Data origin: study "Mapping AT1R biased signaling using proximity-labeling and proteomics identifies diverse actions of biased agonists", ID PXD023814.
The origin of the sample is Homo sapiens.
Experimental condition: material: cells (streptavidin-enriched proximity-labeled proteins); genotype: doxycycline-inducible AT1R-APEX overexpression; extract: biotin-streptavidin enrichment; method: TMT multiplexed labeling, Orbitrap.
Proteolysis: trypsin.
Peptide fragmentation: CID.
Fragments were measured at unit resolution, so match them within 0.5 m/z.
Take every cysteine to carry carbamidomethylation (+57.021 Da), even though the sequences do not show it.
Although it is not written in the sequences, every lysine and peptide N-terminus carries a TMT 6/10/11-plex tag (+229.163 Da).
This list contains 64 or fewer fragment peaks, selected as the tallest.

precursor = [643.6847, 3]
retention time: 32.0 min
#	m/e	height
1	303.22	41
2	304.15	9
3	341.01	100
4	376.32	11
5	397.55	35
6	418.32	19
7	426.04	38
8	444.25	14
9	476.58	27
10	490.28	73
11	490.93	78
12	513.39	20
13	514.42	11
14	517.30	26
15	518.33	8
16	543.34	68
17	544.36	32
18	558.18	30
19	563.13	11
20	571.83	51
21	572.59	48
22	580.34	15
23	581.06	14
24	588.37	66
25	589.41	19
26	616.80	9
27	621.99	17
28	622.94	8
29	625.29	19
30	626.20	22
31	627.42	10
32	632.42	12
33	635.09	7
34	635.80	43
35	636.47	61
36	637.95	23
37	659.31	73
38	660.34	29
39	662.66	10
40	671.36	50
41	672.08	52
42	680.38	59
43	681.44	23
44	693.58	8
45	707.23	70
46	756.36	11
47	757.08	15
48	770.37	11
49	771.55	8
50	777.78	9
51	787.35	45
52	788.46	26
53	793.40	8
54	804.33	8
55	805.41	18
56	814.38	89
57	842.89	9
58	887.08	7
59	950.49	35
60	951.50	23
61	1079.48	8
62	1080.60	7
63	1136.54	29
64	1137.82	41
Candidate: TLVHLGEYQAAVDGAR
ID confidence: 99%
Could also be: none
PTMs: only the fixed ones | Elemental formula: C82[13C]4H138N23[15N]O26 | Calculated monoisotopic mass: 1928.0319 Da | Share of listed intensity explained: 62% | Bond coverage: 13 of 15 | Source protein: Clathrin heavy chain 1 (CLTC, Q00610) | Location: 1230-1245 | Protein's organism: Homo sapiens | Specificity: one end was not made by the enzyme | Order not fixed by the main ion series: T1-L2, A15-R16
Identified fragments: 303.22 -> y3 or a1 | 418.32 -> y4 | 426.04 -> b6^2 | 444.25 -> b2 | 490.28 -> b7^2 | 517.30 -> y5 | 518.33 -> y5 iso1 | 543.34 -> b3 | 544.36 -> b3 iso1 | 571.83 -> b8^2 | 588.37 -> y6 | 589.41 -> y6 iso1 | 625.29 -> y12^2 | 635.80 -> b9^2 | 637.95 -> precursor-H2O^3 | 659.31 -> y7 | 660.34 -> y7 iso1 | 671.36 -> b10^2 | 680.38 -> b4 | 681.44 -> b4 iso1 | 707.23 -> b11^2 | 756.36 -> b12^2 | 770.37 -> y8-NH3 | 787.35 -> y8 | 788.46 -> y8 iso1 | 793.40 -> b5 | 805.41 -> b13-NH3^2 or b13-H2O^2 | 814.38 -> b13^2 | 842.89 -> b14^2 | 950.49 -> y9 | 951.50 -> y9 iso1 | 1079.48 -> y10 | 1136.54 -> y11